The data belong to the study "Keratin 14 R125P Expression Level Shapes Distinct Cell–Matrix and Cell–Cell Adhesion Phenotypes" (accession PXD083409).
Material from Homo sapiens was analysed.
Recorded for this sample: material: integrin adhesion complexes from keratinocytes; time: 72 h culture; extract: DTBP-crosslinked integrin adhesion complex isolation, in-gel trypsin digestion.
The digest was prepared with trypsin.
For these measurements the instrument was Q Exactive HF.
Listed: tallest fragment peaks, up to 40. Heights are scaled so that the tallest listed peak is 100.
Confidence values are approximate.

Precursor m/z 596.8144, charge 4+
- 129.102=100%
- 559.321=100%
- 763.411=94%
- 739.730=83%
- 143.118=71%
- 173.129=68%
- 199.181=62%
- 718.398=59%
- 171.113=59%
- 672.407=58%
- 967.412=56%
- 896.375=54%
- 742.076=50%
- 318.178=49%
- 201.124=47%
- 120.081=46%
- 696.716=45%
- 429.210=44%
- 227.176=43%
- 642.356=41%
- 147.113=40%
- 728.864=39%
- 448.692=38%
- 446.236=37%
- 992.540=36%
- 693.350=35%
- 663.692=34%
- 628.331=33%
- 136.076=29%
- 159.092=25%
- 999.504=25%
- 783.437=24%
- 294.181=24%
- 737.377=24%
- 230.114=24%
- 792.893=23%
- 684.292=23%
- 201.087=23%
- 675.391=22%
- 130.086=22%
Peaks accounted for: 129.102 = y1-H2O, 130.086 = y1-NH3, 147.113 = y1, 159.092 = immonium W, 230.114 = b2, 318.178 = y3, 429.210 = y4-NH3, 446.236 = y4, 559.321 = y5, 642.356 = b5, 672.407 = y6, 693.350 = b11++, 728.864 = b12++, 783.437 = y7-NH3, 792.893 = b13++, 999.504 = b8
Leading candidate: TQK[+57.0215]NLGNWKEEAQQLLQNGK
Assignment confidence: 0.65
Alternatives: -
Precursor neutral mass: 2383.228 Da